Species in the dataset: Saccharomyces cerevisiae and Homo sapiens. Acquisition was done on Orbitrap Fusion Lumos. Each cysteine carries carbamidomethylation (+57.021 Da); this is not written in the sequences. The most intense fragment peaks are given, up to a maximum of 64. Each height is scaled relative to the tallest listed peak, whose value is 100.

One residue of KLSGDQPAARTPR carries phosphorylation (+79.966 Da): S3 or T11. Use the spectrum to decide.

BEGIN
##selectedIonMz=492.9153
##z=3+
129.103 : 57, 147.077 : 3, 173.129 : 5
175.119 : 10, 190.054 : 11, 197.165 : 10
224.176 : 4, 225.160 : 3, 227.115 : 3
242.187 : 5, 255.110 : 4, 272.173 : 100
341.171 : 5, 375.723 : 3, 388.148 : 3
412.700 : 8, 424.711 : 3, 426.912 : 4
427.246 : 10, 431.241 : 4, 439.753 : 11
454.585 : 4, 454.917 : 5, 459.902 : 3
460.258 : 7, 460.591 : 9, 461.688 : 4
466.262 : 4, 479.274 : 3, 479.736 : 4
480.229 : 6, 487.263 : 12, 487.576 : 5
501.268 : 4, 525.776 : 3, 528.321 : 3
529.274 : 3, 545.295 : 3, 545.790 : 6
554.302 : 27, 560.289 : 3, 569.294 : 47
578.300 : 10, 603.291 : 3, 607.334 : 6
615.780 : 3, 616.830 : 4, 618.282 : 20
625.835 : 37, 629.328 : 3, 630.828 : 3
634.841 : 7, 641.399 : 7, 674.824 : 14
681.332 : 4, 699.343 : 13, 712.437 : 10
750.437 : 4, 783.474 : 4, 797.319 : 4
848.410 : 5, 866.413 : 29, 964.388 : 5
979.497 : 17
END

The modification is located at T11, i.e. KLSGDQPAART(+79.97)PR. Take b5 at 501.268, b6 at 629.328 and y7 at 848.410: this evidence fits T11 and not S3.

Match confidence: near certain
Fragment annotation:
- 175.119: y1
- 224.176: b2-H2O
- 225.160: b2-NH3
- 242.187: b2
- 272.173: y2
- 375.723: y7-H3PO4(2+)
- 388.148: internal SGDQ
- 424.711: y7(2+)
- 439.753: y8-H3PO4(2+)
- 460.258: precursor-H3PO4(3+)
- 460.591: precursor-H3PO4(3+)+i
- 479.736: y8-H2O(2+)
- 480.229: y8-NH3(2+)
- 501.268: b5
- 525.776: y10-H3PO4(2+)
- 554.302: b11-H3PO4(2+)
- 569.294: y11-H3PO4(2+)
- 603.291: b11(2+)
- 618.282: y11(2+)
- 625.835: y12-H3PO4(2+)
- 629.328: b6
- 674.824: y12(2+)
- 750.437: y7-H3PO4
- 848.410: y7